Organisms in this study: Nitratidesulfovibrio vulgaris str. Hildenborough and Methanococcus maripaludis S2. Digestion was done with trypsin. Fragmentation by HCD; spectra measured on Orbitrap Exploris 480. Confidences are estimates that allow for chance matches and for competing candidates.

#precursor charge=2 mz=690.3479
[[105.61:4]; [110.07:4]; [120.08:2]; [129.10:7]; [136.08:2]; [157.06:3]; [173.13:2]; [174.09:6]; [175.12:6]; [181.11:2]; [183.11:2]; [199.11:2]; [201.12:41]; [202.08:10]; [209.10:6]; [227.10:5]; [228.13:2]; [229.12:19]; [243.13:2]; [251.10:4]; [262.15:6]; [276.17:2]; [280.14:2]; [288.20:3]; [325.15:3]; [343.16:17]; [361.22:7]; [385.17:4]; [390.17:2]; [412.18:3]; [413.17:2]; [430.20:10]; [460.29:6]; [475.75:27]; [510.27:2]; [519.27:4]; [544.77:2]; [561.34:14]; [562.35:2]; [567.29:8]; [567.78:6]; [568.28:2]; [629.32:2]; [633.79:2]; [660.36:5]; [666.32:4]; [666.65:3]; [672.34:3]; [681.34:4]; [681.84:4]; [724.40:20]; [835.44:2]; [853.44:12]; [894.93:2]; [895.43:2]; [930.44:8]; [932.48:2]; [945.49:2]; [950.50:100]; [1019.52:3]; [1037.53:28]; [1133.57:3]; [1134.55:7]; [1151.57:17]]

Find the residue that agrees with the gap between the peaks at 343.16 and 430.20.
The residue matching the gap of 87.04 is serine (S), residue mass 87.03.

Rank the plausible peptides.
DLNSPEYTVVSR, 99%

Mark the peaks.
175.12 y1 +R, 262.15 y2 +S, 361.22 y3 +V, 460.29 y4 +V, 561.34 y5 +T, 724.40 y6 +Y, 853.44 y7 +E, 950.50 y8 +P, 475.75 y8^2, 1037.53 y9 +S, 519.27 y9^2, 1151.57 y10 +N, 229.12 b2 +DL, 343.16 b3 +N, 430.20 b4 +S, 835.44 y7-H2O, 932.48 y8-H2O, 1019.52 y9-H2O, 510.27 y9-H2O^2, 1133.57 y10-H2O, 1134.55 y10-NH3, 567.29 y10-H2O^2, 567.78 y10-NH3^2, 325.15 b3-H2O, 412.18 b4-H2O, 413.17 b4-NH3, 201.12 a2, 681.34 precursor-H2O^2, 681.84 precursor-NH3^2, 174.09 internal NS-CO, 199.11 internal PE-CO, 202.08 internal NS, 227.10 internal PE, 228.13 internal LN, 390.17 internal PEY, 136.08 imm Y

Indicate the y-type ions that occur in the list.
y1, y2, y3, y4, y5, y6, y7, y8, y9 and y10.